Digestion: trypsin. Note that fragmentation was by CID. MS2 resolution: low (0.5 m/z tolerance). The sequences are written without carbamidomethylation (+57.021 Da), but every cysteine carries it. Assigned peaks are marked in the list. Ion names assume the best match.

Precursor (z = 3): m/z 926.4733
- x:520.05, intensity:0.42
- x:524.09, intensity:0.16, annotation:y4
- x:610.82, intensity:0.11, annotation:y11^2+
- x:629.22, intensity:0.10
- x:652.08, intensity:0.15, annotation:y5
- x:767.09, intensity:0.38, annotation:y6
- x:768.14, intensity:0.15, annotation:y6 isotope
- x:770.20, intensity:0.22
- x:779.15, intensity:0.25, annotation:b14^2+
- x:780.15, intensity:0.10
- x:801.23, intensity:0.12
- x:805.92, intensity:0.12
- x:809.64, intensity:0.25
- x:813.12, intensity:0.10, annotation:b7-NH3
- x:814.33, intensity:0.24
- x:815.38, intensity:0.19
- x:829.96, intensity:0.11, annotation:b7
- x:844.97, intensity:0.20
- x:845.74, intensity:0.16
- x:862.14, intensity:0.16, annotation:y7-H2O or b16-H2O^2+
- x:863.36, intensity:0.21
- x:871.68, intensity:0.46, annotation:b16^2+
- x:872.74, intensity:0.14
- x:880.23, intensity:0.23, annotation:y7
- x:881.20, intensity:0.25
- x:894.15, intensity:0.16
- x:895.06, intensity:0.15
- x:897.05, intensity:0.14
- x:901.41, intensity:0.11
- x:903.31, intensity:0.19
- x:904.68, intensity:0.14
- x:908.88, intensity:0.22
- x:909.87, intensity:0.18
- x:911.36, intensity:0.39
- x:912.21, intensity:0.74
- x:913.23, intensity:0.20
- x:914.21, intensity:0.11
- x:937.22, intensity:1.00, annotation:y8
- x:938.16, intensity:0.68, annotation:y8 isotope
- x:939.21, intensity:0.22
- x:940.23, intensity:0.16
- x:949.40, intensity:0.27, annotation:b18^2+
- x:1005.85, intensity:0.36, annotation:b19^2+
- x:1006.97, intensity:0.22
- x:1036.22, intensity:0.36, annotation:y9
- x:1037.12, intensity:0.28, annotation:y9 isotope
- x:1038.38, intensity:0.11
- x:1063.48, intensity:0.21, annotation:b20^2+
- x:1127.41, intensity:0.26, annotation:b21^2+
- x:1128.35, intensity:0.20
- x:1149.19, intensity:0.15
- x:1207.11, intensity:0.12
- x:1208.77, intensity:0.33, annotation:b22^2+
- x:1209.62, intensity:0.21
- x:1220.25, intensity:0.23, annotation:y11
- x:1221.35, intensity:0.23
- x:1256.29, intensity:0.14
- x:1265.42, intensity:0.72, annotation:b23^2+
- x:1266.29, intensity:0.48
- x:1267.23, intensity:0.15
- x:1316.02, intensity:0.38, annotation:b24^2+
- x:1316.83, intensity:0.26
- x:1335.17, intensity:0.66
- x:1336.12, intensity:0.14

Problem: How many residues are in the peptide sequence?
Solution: 25 residues.

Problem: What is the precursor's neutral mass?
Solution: The calculation (m/z − 1.00728) × 3 returns 2776.398 Da.

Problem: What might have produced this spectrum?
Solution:
- KQETVEDVPCGNTVALVGLDQYITK (confidence 99%)

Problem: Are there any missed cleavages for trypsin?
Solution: No cut occurred after K1, so the count is 1.